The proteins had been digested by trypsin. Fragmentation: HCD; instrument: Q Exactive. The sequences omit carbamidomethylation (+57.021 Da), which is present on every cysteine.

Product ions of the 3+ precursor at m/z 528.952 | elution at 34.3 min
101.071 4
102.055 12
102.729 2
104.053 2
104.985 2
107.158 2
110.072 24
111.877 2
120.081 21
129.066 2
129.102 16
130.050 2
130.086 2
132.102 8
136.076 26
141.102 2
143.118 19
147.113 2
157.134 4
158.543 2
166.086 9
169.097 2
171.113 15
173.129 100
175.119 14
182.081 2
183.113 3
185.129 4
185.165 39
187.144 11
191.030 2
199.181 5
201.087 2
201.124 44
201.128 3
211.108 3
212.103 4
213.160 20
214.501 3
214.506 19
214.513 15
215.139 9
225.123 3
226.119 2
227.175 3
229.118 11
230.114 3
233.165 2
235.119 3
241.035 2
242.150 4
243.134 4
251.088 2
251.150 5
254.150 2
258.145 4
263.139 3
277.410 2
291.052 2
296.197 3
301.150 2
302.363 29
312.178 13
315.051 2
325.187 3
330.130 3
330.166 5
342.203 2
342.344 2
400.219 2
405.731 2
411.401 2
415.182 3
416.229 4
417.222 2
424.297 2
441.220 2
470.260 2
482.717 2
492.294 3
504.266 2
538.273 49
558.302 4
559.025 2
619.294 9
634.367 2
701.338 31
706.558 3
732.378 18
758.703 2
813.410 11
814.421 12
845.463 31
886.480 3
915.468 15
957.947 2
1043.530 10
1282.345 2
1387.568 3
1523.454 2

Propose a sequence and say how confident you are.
{"SLEVIQTLYPEHR": 0.99}

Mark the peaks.
Q immonium 101.071; E immonium 102.055; H immonium 110.072; Y immonium 136.076; a2 173.129; y1 175.119; b2-H2O 183.113; VI-CO internal 185.165; TL-CO internal 187.144; b2 201.124; EV-H2O internal 211.108; QT-H2O internal 212.103; VI internal 213.160; TL internal 215.139; LE-H2O internal 225.123; EV internal 229.118; QT internal 230.114; IQ internal 242.150; LE internal 243.134; y2 312.178; b3 330.166; LEV internal 342.203; y3 441.220; EVIQ internal 470.260; y4 538.273; y5 701.338; y6 814.421; y7 915.468; y8 1043.530

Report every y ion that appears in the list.
y1, y2, y3, y4, y5, y6, y7 and y8.

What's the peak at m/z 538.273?
The ion y4 accounts for m/z 538.273: the last 4 residues (PEHR), charge 1+.

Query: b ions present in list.
b2 and b3.

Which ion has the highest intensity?
m/z 173.129 = a2; the first 2 residues (SL), charge 1+, minus CO.